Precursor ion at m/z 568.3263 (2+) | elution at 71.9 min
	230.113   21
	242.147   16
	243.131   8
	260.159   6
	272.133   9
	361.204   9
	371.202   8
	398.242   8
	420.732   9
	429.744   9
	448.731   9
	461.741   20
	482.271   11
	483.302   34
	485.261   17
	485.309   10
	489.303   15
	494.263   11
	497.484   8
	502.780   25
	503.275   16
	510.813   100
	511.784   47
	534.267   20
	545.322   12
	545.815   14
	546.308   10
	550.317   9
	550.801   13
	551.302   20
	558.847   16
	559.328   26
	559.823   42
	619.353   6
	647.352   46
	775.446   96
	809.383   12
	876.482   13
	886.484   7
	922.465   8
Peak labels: 260.16 = y2 +QL, 361.20 = y3 +T, 489.30 = y4 +K, 510.81 = y8 2+, 272.13 = b2 +DR, 371.20 = b3 +V, 534.27 = b4 +Y, 647.35 = b5 +L, 775.45 = b6 +K, 876.48 = b7 +T, 502.78 = b8 2+ +Q, 242.15 = y2-H2O, 243.13 = y2-NH3, 429.74 = b7-H2O 2+, 494.26 = b8-NH3 2+, 619.35 = a5, 559.33 = parent-H2O 2+, 230.11 = TQ internal
Shortlist:
- DRVYLKTQL [0.99]
Monoisotopic mass: 1134.6397 Da
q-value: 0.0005
Source protein: Polypeptide N-acetylgalactosaminyltransferase 4 (GALNT4, Q8N4A0)
Organism: Homo sapiens
Order not shown by the fragments: none

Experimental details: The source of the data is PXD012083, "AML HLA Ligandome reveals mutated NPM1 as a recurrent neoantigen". Species: Homo sapiens. Sample conditions: material: peripheral blood mononuclear cells; clinical group: acute myeloid leukemia; extract: HLA-bound peptides (immunoprecipitation). No protease was added before measurement. Fragmented by CID.